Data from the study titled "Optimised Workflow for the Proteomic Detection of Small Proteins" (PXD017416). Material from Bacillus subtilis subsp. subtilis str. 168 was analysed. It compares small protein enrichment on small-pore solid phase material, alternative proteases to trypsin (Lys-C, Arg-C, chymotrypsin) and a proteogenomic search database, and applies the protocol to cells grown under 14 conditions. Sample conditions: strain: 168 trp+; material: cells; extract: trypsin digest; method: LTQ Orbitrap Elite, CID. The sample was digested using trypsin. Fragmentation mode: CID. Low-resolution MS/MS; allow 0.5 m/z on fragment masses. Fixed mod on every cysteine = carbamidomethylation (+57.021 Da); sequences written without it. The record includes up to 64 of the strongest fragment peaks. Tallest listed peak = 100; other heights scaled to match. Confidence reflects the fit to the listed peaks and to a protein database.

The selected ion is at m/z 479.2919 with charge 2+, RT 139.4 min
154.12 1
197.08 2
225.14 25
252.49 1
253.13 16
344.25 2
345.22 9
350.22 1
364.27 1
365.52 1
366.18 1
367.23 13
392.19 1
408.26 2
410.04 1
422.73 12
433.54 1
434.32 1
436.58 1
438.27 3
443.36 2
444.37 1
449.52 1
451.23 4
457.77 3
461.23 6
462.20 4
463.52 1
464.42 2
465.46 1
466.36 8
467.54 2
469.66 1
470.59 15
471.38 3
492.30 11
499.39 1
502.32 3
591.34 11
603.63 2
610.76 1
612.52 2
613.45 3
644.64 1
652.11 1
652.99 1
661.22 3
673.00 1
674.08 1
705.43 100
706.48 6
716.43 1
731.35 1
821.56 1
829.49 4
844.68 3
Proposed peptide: (+26.02)-ILNVFPTK
How sure: 0.50
Not ruled out: none of these (0.50)
Neutral mass: 956.569 Da
Fragment ions: a2 = 225.14, b2 = 253.13, y6-H2O^2 = 344.25, y3 = 345.22, b3 = 367.23, a4 = 438.27, b4 = 466.36, b4 M+1 = 467.54, precursor-H2O^2 = 470.59, y4 = 492.30, y5 = 591.34, b5 = 613.45, y6 = 705.43, y6 M+1 = 706.48